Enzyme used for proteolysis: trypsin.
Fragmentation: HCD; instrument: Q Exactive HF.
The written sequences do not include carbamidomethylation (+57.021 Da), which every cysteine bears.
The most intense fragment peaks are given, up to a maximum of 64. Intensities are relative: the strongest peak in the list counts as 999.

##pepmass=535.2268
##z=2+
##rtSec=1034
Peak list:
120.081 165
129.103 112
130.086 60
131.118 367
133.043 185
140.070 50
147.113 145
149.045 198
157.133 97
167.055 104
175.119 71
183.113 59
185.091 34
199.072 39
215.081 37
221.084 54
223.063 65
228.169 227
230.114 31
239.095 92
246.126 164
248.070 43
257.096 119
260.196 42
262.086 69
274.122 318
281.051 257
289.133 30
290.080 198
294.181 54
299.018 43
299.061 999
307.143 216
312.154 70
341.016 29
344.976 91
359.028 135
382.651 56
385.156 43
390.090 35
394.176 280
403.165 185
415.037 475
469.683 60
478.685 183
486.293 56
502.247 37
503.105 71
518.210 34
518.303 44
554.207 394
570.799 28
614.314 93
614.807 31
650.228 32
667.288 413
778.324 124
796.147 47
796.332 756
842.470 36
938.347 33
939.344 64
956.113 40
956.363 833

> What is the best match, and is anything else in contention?
1. ICELCSCK, very high, 99%

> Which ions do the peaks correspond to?
129.10 y1-H2O, 130.09 y1-NH3, 133.04 imm(C(cam)), 147.11 y1, 246.13 a2, 248.07 CS internal, 262.09 CE-CO internal, 274.12 b2, 289.13 y2-H2O, 290.08 CE internal, 307.14 y2, 385.16 b3-H2O, 394.18 y3, 403.17 b3, 469.68 y7-H2O²⁺, 478.69 y7²⁺, 554.21 y4, 667.29 y5, 778.32 y6-H2O, 796.33 y6, 938.35 y7-H2O, 939.34 y7-NH3, 956.36 y7